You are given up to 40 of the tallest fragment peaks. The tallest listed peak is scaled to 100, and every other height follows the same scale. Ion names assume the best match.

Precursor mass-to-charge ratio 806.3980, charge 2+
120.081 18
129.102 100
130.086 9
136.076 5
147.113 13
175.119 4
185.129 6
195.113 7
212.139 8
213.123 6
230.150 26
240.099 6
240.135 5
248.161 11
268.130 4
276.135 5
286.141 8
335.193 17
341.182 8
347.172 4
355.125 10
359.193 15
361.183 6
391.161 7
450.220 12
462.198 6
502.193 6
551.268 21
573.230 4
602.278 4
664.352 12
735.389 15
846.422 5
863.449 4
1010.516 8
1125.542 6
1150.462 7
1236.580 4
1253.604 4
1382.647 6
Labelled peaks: [(120.081, "imm(F)"), (129.102, "y1-H2O"), (130.086, "y1-NH3"), (147.113, "y1"), (185.129, "internal-AL"), (212.139, "b2-H2O"), (213.123, "b2-NH3"), (230.150, "b2"), (248.161, "y2"), (276.135, "internal-FQ"), (335.193, "y3"), (341.182, "b3-H2O"), (347.172, "internal-FQA"), (359.193, "b3"), (391.161, "internal-QDF"), (450.220, "y4"), (462.198, "internal-DFQA"), (551.268, "y5"), (602.278, "b5"), (664.352, "y6"), (735.389, "y7"), (846.422, "y8-NH3"), (863.449, "y8"), (1010.516, "y9"), (1125.542, "y10"), (1236.580, "y11-NH3"), (1253.604, "y11"), (1382.647, "y12")]
Suggested sequence: TKEQDFQALTDSTK
Match confidence: 0.99
Chemical formula: C68H110N18O27 | Monoisotopic mass: 1610.7788 Da | Explained intensity: 84% | Backbone bonds with an ion: 12 of 13 | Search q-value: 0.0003 | From protein: Probable endolytic peptidoglycan transglycosylase RlpA (rlpA, Q73L35) | Position in protein: 159-172 | Organism: Treponema denticola | Observed mass: 1610.781 Da

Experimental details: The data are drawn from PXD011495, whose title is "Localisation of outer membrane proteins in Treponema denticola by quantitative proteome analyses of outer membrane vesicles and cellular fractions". Species sampled: Treponema denticola ATCC 35405. Conditions of this sample: strain: ATCC 35405. For digestion, trypsin was used. Tandem mass spectra were obtained on Q Exactive by means of HCD fragmentation.